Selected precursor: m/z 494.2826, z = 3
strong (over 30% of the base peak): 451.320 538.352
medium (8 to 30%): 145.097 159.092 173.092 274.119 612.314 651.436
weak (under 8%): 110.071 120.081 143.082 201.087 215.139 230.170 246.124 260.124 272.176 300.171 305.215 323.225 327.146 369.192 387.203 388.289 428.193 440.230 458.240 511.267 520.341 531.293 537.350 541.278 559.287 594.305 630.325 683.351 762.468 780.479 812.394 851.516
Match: TASWLAAELSK[TMTpro], 99%
Mods: a TMTpro tag on K11
Error: +0.1 ppm
Explained intensity: 88%
Cleavages seen: 8 of 10
Neutral mass: 1479.826 Da
Fragment ions:
| m/z | ion |
|---|---|
| 451.320 | y_1 |
| 538.352 | y_2 |
| 651.436 | y_3 |
| 780.479 | y_4 |
| 851.516 | y_5 |
| 173.092 | b_2 |
| 260.124 | b_3 |
| 559.287 | b_5 |
| 630.325 | b_6 |
| 520.341 | y_2-18 |
| 762.468 | y_4-18 |
| 428.193 | b_4-18 |
| 541.278 | b_5-18 |
| 612.314 | b_6-18 |
| 683.351 | b_7-18 |
| 812.394 | b_8-18 |
| 145.097 | a_2 |
| 531.293 | a_5 |
| 143.082 | internal AA |
| 201.087 | internal AE |
| 246.124 | internal SW-28 |
| 272.176 | internal WL-28 |
| 274.119 | internal SW |
| 300.171 | internal WL |
| 369.192 | internal SWL-18 |
| 387.203 | internal SWL |
| 458.240 | internal ASWL |
| 159.092 | immonium W |
| 305.215 | cleaved tag |

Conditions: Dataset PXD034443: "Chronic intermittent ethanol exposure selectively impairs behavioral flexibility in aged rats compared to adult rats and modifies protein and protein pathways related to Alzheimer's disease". Derived from Rattus norvegicus. Experimental condition: material: hippocampus; time: young adult (8 weeks old at start); tmt mix: ethanol gavage and water gavage rats; fraction: 1. Proteolytic enzyme: trypsin. For these measurements the instrument was Q Exactive HF.